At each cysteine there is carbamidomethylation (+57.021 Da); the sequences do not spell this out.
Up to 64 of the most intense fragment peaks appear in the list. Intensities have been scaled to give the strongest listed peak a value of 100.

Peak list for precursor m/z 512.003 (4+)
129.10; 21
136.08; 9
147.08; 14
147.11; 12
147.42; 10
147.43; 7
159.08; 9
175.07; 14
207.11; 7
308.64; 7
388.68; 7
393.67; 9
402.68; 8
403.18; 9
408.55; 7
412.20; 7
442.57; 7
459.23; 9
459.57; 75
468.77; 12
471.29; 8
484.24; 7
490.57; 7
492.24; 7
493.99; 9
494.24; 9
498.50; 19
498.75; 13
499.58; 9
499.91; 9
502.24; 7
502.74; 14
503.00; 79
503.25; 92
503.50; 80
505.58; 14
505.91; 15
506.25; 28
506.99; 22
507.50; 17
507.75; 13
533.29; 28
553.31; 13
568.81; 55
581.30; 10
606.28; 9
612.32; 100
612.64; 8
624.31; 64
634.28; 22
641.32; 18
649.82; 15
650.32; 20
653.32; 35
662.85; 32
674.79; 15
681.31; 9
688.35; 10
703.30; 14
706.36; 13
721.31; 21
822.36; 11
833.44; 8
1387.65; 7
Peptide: SSERSSSTSAESHIQPVQK, probability 99%
Elemental formula: C82H137N27O34
Cleavages seen: 11 of 18
Order taken from the database: R4-S6, S12-Q15, P16-Q18
Fragment matches:
129.10; 21 y_1-H2O
136.08; 9 ?
147.08; 14 a_2
147.11; 12 y_1
147.42; 10 ?
147.43; 7 ?
159.08; 9 internal SA
175.07; 14 b_2
207.11; 7 ?
308.64; 7 b_6-H2O^2+
388.68; 7 ?
393.67; 9 ?
402.68; 8 b_8-H2O^2+
403.18; 9 ?
408.55; 7 y_11^3+
412.20; 7 ?
442.57; 7 ?
459.23; 9 ?
459.57; 75 ?
468.77; 12 y_8^2+
471.29; 8 y_4
484.24; 7 ?
490.57; 7 ?
492.24; 7 ?
493.99; 9 ?
494.24; 9 ?
498.50; 19 ?
498.75; 13 ?
499.58; 9 ?
499.91; 9 ?
502.24; 7 ?
502.74; 14 ?
503.00; 79 ?
503.25; 92 ?
503.50; 80 ?
505.58; 14 ?
505.91; 15 ?
506.25; 28 ?
506.99; 22 ?
507.50; 17 p-H2O^4+
507.75; 13 p-H2O^4+ iso1
533.29; 28 y_9^2+
553.31; 13 ?
568.81; 55 y_10^2+
581.30; 10 y_16^3+
606.28; 9 a_6
612.32; 100 y_11^2+
612.64; 8 ?
624.31; 64 y_17^3+
634.28; 22 b_6
641.32; 18 ?
649.82; 15 ?
650.32; 20 ?
653.32; 35 y_18^3+
662.85; 32 y_12^2+
674.79; 15 ?
681.31; 9 ?
688.35; 10 ?
703.30; 14 b_7-H2O
706.36; 13 y_13^2+
721.31; 21 b_7
822.36; 11 b_8
833.44; 8 ?
1387.65; 7 ?

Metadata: The sample: run type: standard. Fragmented using HCD. Source: synthetic peptides.